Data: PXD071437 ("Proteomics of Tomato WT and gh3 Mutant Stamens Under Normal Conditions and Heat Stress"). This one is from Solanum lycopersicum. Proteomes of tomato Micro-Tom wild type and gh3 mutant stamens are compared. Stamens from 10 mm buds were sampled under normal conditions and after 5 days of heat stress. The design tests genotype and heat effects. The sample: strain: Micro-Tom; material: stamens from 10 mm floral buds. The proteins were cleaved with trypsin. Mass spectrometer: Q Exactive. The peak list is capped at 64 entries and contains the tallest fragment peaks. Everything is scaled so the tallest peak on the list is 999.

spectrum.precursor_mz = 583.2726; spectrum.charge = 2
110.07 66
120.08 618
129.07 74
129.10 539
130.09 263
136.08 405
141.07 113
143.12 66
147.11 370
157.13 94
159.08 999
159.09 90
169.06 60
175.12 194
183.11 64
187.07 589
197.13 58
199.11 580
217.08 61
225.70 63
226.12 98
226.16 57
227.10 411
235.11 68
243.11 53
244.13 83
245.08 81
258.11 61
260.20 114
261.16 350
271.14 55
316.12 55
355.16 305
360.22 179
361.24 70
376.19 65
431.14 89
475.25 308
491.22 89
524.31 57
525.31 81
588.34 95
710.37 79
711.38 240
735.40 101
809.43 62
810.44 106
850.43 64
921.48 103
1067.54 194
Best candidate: DAEDFIDVNK [firm]
Mods: none
Elemental formula: C50H76N12O20
Mass error: +0.7 ppm
Share of listed intensity explained: 55%
Bonds covered: 8 of 9
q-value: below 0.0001
From protein: Protein disulfide-isomerase (A0A3Q7GX88)
Location: 155-164
Species: Solanum lycopersicum
Identified fragments:
m/z 120.08: immonium F
m/z 129.10: y1-H2O
m/z 130.09: y1-NH3
m/z 147.11: y1
m/z 159.08: a2
m/z 169.06: b2-H2O
m/z 187.07: b2
m/z 217.08: internal ED-CO
m/z 244.13: y2-NH3
m/z 245.08: internal ED
m/z 261.16: y2
m/z 316.12: b3
m/z 360.22: y3
m/z 376.19: internal DFI
m/z 431.14: b4
m/z 475.25: y4
m/z 491.22: internal DFID
m/z 588.34: y5
m/z 735.40: y6
m/z 850.43: y7